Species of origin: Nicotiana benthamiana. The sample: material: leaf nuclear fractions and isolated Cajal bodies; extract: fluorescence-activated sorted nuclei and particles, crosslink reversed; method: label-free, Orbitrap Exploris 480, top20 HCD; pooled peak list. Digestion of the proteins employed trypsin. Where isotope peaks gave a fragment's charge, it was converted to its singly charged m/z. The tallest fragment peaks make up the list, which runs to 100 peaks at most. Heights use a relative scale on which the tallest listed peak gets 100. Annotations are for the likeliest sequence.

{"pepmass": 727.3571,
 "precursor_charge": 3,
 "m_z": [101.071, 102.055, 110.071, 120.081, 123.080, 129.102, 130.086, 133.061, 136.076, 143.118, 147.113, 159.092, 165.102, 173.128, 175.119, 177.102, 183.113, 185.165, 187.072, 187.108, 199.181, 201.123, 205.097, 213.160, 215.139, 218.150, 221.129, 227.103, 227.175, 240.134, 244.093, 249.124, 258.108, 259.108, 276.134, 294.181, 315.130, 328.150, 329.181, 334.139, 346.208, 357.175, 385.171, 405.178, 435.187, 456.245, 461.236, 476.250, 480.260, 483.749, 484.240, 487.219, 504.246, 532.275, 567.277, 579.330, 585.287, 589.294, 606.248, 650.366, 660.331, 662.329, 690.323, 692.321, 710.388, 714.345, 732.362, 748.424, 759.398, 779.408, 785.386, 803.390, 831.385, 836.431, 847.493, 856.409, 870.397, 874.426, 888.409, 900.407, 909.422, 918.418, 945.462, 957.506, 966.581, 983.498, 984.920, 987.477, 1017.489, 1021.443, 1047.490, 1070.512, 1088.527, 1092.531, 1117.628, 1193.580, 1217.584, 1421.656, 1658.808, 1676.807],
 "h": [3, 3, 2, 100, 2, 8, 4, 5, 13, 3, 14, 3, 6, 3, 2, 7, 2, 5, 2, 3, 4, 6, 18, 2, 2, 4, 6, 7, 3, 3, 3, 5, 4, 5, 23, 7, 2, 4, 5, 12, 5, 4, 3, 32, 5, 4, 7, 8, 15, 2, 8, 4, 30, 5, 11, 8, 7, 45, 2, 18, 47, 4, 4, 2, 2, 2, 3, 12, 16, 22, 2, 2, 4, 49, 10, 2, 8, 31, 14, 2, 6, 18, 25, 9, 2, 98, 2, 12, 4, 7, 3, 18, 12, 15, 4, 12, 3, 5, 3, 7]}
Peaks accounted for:
  147.113 y1
  218.150 y2
  346.208 y3
  461.236 y4
  532.275 y5
  589.294 y6
  660.331 y7
  759.398 y8
  874.426 y9
  945.462 y10
  1092.531 y11
  1193.580 y12
  1676.807 y17
  276.134 b2
  405.178 b3
  504.246 b4
  831.385 b7
  888.409 b8
  987.477 b9
  1088.527 b10
  1421.656 b13
  129.102 y1-18
  130.086 y1-17
  201.123 y2-17
  329.181 y3-17
  856.409 y9-18
  1658.808 y17-18
  259.108 b2-17
  487.219 b4-17
  870.397 b8-18
  1070.512 b10-18
  1217.584 b11-18
  476.250 a4
  803.390 a7
  187.072 int. AD
  221.129 int. TF-28
  227.103 int. PE
  244.093 int. DQ
  249.124 int. TF
  258.108 int. QE
  315.130 int. ADQ
  328.150 int. PET
  334.139 int. FAD
  357.175 int. QEV
  385.171 int. PETG
  435.187 int. TFAD
  484.240 int. PETGV
  585.287 int. PETGVT
  101.071 Q immonium
  102.055 E immonium
  120.081 F immonium
Peptide matches: {"FQEVPETGVTFADVAGADQAK": "99%"}
Modifications: none | Formula: C96H146N24O34 | Monoisotopic mass: 2179.0433 Da | Precursor mass error: +2.8 ppm | Neutral mass: 2179.049 Da | Residues the ladder does not order: F1-Q2, P5-T7